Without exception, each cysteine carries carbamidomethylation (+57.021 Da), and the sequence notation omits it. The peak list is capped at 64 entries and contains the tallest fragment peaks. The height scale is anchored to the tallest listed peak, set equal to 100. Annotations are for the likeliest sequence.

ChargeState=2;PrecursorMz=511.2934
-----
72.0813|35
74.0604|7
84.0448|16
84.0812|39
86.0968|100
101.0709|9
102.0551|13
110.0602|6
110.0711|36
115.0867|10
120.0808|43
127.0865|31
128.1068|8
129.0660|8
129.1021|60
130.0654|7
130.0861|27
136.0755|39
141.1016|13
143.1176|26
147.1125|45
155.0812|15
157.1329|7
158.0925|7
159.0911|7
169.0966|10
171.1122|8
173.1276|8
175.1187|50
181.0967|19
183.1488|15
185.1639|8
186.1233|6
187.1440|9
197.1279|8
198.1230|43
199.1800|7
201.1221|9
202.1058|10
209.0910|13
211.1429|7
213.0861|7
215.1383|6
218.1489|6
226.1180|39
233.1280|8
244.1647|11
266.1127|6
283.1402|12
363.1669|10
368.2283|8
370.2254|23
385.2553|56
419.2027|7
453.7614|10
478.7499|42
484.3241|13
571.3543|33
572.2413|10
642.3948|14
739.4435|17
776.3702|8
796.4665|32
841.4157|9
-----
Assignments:
m/z 72.0813: imm. V
m/z 84.0448: imm. Q-NH3
m/z 86.0968: imm. L/I
m/z 101.0709: imm. Q
m/z 127.0865: a1+
m/z 129.0660: internal-AG
m/z 141.1016: internal-PA-CO
m/z 155.0812: b1+
m/z 158.0925: y1-NH3+
m/z 169.0966: internal-PA
m/z 175.1187: y1+
m/z 183.1488: internal-PL-CO
m/z 197.1279: internal-VP
m/z 198.1230: a2+
m/z 209.0910: b2-NH3+
m/z 211.1429: internal-PL
m/z 226.1180: b2+
m/z 266.1127: b3-NH3+
m/z 283.1402: b3+
m/z 363.1669: b4-NH3+
m/z 368.2283: y3-NH3+
m/z 370.2254: y7++
m/z 385.2553: y3+
m/z 484.3241: y4+
m/z 571.3543: y5+
m/z 642.3948: y6+
m/z 739.4435: y7+
m/z 796.4665: y8+
Proposed peptide: [Delta:H(2)C(2)]-QAGPASVPLR, probability 75%

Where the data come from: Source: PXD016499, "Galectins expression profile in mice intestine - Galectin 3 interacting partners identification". This sample is of Mus musculus origin. The sample was digested using trypsin. Fragmentation type: HCD.